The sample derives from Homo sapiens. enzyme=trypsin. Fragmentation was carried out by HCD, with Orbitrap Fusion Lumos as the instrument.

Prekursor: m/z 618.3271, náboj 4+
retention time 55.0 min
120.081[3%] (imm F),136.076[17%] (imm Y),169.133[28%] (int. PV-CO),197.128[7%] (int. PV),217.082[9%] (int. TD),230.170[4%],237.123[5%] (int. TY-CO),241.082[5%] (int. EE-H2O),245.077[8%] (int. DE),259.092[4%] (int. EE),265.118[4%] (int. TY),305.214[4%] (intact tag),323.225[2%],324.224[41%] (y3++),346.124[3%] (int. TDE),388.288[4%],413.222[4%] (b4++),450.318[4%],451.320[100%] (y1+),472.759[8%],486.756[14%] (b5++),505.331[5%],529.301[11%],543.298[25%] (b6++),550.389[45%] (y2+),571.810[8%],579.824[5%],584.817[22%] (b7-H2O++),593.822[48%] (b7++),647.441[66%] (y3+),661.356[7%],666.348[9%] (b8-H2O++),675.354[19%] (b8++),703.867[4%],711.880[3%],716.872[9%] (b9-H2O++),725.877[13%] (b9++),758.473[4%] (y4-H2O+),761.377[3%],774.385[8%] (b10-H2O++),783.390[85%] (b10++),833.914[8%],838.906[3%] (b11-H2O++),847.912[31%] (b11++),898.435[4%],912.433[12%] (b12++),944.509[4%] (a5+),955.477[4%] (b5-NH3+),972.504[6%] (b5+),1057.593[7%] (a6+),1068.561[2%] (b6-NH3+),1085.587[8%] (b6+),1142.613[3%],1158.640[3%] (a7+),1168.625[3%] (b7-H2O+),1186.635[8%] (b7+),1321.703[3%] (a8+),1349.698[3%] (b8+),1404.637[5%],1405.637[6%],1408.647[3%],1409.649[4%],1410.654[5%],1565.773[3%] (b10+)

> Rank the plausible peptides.
[TMTpro]-RGFC[Carbamidomethyl]FITYTDEEPVK[TMTpro]
Confidence: 99%
Other candidates: none

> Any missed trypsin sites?
Missed sites: 1, after R1.